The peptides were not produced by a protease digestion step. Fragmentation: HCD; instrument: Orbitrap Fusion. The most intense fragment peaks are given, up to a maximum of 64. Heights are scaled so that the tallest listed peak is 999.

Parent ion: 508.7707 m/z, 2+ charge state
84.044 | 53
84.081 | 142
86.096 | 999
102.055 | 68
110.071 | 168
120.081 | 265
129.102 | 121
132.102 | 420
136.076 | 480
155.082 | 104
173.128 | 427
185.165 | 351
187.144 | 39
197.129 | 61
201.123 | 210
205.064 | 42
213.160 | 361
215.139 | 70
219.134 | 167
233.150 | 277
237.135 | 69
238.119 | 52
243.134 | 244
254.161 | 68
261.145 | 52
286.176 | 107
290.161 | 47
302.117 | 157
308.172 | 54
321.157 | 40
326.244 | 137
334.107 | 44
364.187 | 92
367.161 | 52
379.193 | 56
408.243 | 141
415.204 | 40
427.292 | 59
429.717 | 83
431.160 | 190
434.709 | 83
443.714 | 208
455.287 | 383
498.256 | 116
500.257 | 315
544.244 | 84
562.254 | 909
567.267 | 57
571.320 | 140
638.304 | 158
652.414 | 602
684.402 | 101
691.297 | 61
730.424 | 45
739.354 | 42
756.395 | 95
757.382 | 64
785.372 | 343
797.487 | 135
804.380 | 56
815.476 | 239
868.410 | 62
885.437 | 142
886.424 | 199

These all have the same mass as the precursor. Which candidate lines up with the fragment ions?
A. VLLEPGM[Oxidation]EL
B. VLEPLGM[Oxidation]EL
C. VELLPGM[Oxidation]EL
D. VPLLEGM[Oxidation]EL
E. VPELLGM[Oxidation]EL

Option A, VLLEPGM[Oxidation]EL.

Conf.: 98%
Interpreted peaks:
* 86.10 = imm. L/I
* 562.25 = y5
* 132.10 = y1
* 455.29 = b4
* 213.16 = b2
* 185.17 = a2
* 500.26 = precursor-NH3²⁺
* 243.13 = y2-H2O
* 431.16 = int. EPGM[Oxidation]
* 302.12 = int. PGM[Oxidation]
* 885.44 = b8
* 326.24 = b3
* 498.26 = y5-CH4SO
* 155.08 = int. PG
* 756.40 = b7
* 544.24 = y5-H2O
* 102.06 = imm. E
* 691.30 = y6
* 427.29 = a4
* 804.38 = y7
* 84.04 = imm. E-H2O
* 261.15 = y2
* 334.11 = int. GM[Oxidation]E
* 205.06 = int. GM[Oxidation]